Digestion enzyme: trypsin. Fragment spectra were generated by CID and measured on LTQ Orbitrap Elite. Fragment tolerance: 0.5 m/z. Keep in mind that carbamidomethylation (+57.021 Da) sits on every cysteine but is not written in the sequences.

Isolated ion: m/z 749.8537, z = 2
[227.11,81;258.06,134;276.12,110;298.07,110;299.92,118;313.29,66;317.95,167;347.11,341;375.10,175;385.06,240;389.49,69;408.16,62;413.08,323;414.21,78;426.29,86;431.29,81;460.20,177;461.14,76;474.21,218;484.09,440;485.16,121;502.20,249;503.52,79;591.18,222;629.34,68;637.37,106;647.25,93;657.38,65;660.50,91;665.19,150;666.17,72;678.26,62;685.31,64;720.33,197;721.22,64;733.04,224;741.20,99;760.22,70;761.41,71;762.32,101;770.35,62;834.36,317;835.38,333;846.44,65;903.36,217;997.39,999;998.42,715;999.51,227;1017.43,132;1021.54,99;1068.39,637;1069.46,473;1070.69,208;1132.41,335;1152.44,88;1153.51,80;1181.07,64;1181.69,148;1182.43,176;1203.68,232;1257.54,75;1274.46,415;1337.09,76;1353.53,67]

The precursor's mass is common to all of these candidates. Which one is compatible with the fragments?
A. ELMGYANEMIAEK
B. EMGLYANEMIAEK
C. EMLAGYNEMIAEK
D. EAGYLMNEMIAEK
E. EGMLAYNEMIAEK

Option E, EGMLAYNEMIAEK. The matched b and y ions number 11 for A, 13 for B, 11 for C, 10 for D and 15 for E.

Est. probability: 0.99
What each peak is: 258.06 y2-H2O | 276.12 y2 | 299.92 b3-H2O | 317.95 b3 | 347.11 y3 | 413.08 b4-H2O | 414.21 b4-H2O iso1 | 431.29 b4 | 460.20 y4 | 461.14 y4 iso1 | 474.21 a5 | 484.09 b5-H2O | 485.16 b5-H2O iso1 | 502.20 b5 | 591.18 y5 or y10²⁺ | 647.25 b6-H2O | 665.19 b6 | 666.17 b6 iso1 | 685.31 y12²⁺ | 720.33 y6 | 721.22 y6 iso1 | 762.32 b7-NH3 | 834.36 y7 | 997.39 y8 | 998.42 y8 iso1 | 1068.39 y9 | 1069.46 y9 iso1 | 1152.44 b10 | 1153.51 b10 iso1 | 1181.69 y10